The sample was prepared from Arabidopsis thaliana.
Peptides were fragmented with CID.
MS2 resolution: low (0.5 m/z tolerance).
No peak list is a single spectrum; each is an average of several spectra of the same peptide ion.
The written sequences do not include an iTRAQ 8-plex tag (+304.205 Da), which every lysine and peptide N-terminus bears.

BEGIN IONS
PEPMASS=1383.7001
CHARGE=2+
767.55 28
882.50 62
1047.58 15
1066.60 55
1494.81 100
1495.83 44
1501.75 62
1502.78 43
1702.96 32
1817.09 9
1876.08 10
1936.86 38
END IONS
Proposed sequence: QAFDDAIAELDSLNEESYK (0.60)
Annotated peaks: 1047.58 b7-H2O, 1501.75 y10, 1502.78 y10 M+1, 1936.86 b15